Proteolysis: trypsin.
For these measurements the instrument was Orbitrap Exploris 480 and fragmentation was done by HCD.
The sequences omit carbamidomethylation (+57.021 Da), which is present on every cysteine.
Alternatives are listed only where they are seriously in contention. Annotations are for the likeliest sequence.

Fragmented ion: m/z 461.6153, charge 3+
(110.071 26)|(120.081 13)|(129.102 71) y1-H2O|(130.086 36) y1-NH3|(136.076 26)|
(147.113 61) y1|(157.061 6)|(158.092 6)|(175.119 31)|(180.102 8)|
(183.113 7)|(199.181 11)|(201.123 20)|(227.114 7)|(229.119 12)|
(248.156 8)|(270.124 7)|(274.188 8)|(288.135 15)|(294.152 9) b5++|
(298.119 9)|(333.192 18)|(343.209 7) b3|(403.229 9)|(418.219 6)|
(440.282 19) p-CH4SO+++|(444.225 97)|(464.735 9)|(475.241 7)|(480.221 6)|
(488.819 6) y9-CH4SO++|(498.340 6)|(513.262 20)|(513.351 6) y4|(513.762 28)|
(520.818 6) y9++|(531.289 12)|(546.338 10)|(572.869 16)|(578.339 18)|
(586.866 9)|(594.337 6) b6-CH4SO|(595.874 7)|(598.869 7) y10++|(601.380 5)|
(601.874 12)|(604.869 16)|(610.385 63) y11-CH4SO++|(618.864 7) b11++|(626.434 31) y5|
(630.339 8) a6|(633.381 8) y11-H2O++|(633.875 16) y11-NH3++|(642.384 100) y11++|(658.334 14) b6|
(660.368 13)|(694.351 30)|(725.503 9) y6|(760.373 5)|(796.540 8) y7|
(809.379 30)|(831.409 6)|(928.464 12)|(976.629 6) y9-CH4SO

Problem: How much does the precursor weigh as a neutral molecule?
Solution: In daltons, 1381.824, from (m/z − 1.00728) × 3.

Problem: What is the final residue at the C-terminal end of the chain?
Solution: K (lysine).

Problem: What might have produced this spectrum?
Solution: VSRPM(ox)AVIRPLK
Match probability: 99%
Lower-ranked matches: none found
Apparently also in the isolation window: IIKPPAGEVYHR/3 at m/z 460.60, with 175.119 [y1]; 475.241 [y3]; 760.373 [y6]; 831.409 [y7]; 928.464 [y8]